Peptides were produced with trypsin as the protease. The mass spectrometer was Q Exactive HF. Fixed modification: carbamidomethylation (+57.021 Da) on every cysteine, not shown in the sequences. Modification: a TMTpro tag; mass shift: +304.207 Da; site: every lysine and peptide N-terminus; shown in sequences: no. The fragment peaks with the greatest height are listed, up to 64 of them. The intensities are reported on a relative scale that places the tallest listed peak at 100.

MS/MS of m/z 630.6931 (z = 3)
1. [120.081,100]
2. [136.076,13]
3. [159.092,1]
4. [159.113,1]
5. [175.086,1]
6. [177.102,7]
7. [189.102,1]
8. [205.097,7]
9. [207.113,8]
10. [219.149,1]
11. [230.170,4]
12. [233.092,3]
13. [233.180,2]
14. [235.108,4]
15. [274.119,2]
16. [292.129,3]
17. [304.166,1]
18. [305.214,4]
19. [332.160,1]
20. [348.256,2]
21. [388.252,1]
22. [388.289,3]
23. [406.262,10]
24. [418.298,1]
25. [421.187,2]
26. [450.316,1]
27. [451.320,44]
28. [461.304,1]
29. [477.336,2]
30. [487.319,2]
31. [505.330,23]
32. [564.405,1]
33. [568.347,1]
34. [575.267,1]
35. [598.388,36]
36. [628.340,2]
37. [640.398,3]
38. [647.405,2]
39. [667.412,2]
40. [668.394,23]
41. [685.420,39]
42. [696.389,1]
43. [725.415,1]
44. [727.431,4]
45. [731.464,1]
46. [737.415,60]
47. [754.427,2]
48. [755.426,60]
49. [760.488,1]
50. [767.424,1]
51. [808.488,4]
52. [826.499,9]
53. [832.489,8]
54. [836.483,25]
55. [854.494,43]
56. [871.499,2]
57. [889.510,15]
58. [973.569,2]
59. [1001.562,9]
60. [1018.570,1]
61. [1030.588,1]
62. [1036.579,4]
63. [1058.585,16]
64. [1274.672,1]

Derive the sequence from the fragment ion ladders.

The uncharged mass of the precursor at m/z 630.6931 (3+) is 1889.057 Da.

The y ions, taken from the C-terminus, build up from water plus a proton (19.018):
y1 451.320: +432.302 = K(+304.21)
y2 598.388: +147.068 = F
y3 685.420: +87.032 = S
y4 832.489: +147.069 = F
y5 889.510: +57.021 = G
y6 1036.579: +147.069 = F
Step from the last y ion to MH+: 853.49 = residues not identified by this step

The b ladder begins at 1.007 (a proton) and is read from the N-terminus:
b1 406.262: +405.255 = T with the terminal +304.21
b2 505.330: +99.068 = V
b3 668.394: +163.064 = Y
b4 755.426: +87.032 = S
b5 854.494: +99.068 = V
b6 1001.562: +147.068 = F
b7 1058.585: +57.023 = G

Matched peptide: TVYSVFGFSFK. Calculated mass: 1889.058 Da.

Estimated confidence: 0.99
Assigned peaks: F immonium = 120.081, b4-H2O = 737.415, b4 = 755.426, y1 = 451.320, b5 = 854.494, y3 = 685.420, y2 = 598.388, b5-H2O = 836.483, b3 = 668.394, b2 = 505.330, b7 = 1058.585, y5 = 889.510, Y immonium = 136.076, b1 = 406.262, a5 = 826.499, b6 = 1001.562, int. FS-CO = 207.113, y4 = 832.489, int. FG-CO = 177.102, int. FG = 205.097, tag ion = 305.214, y6 = 1036.579, a4 = 727.431, int. FS = 235.108, int. GFS = 292.129, a3 = 640.398, int. GFS-H2O = 274.119, a2 = 477.336, b2-H2O = 487.319, a6 = 973.569, y5-H2O = 871.499, y3-H2O = 667.412, int. VFG = 304.166, y6-H2O = 1018.570, b9-H2O = 1274.672, a7 = 1030.588